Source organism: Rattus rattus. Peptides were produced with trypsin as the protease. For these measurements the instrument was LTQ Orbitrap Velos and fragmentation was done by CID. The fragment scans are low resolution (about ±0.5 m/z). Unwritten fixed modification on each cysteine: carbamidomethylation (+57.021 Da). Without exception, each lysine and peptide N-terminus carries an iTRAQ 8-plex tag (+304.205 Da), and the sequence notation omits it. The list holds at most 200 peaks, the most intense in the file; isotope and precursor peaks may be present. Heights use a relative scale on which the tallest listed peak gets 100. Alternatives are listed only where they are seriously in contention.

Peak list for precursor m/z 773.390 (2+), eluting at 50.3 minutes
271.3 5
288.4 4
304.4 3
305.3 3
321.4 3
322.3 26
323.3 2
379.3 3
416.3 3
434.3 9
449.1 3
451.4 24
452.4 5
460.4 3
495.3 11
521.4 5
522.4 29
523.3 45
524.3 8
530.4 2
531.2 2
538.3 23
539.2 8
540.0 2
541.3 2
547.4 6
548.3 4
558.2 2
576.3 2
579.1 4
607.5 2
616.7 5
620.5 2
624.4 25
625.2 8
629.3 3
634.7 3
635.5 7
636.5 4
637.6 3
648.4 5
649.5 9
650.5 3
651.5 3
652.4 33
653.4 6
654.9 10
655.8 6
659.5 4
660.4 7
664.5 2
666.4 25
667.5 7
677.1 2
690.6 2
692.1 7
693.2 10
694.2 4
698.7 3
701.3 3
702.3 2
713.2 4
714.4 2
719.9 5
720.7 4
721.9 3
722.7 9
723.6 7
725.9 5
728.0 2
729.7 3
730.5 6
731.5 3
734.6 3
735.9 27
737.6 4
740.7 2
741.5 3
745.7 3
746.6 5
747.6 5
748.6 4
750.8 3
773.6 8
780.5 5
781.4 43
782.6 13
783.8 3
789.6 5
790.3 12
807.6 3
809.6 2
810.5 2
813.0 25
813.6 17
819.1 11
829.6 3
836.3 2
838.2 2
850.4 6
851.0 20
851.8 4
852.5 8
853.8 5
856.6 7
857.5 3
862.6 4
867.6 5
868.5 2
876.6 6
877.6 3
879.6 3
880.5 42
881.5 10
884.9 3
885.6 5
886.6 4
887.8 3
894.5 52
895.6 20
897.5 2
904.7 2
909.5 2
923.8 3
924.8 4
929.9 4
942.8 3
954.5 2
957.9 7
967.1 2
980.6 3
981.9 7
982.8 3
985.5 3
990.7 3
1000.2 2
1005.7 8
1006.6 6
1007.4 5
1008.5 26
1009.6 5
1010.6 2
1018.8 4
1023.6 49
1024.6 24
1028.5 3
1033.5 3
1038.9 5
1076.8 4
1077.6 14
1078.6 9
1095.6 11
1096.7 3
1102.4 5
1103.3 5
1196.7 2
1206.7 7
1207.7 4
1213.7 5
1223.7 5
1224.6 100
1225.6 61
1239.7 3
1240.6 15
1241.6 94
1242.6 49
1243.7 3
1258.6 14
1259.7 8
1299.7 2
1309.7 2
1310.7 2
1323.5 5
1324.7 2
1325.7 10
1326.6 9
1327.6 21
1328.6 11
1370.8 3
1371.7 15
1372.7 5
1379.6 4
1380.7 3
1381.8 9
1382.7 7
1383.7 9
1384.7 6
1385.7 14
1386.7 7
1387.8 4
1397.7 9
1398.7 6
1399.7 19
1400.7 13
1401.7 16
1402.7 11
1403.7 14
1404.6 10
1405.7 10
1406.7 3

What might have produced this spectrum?
W[Dioxidation]EEVQSYIR
Confidence: probable, 90%

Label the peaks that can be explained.
ion	m/z
y2	288.4
y3	451.4
y4	538.3
y5	666.4
y7	894.5
y8	1023.6
b1	523.3
b2	652.4
b3	781.4
b4	880.5
b5	1008.5
b6	1095.6
b7	1258.6
b8	1371.7
y2-NH3	271.3
y3-NH3	434.3
y4-NH3	521.4
y5-H2O	648.4
b6-H2O	1077.6
b7-H2O	1240.6
b7-NH3	1241.6
a1	495.3
a2	624.4
y3+i	452.4
b1+i	524.3
y4+i	539.2
b2+i	653.4
y5+i	667.5
b3+i	782.6
b4+i	881.5
y7+i	895.6
b5+i	1009.6
y8+i	1024.6
b6-H2O+i	1078.6
b6+i	1096.7
b7-NH3+i	1242.6
b7+i	1259.7
b8+i	1372.7

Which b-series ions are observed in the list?
b1, b2, b3, b4, b5, b6, b7 and b8.

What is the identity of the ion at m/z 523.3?
At m/z 523.3: b1, corresponding to the first residue (W), charge 1+.